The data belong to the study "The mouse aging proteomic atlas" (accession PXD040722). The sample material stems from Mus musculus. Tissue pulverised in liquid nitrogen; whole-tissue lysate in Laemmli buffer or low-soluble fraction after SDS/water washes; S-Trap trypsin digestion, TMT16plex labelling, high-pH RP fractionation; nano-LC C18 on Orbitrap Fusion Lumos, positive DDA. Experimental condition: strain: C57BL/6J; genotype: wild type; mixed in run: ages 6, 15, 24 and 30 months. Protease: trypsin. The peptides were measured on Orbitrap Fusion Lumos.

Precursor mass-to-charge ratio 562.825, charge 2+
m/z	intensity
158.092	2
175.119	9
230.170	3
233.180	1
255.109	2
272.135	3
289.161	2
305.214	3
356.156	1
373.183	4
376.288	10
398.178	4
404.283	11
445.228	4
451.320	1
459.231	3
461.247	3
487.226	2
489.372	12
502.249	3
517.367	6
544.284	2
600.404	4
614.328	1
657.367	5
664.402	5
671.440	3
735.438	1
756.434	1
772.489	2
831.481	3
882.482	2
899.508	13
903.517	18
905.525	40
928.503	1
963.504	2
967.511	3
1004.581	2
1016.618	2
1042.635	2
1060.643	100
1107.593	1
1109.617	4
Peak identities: 489.372 a2; 404.283 b1; 376.288 a1; 175.119 y1; 517.367 b2; 657.367 y6-CH4SO; 664.402 b3; 600.404 b3-CH4SO; 373.183 y3-NH3; 305.214 whole tag; 461.247 y4; 272.135 y2-NH3; 671.440 b4-CH4SO; 544.284 y5-CH4SO; 772.489 b5-CH4SO; 158.092 y1-NH3; 289.161 y2; 735.438 b4
Peptide call: [+304.2071]-VIM[+15.9949]ATNR - fair; [+304.2071]-VLM[+15.9949]ATNR - speculative
The sequence fits with Ile and with Leu.
Precursor neutral mass: 1123.635 Da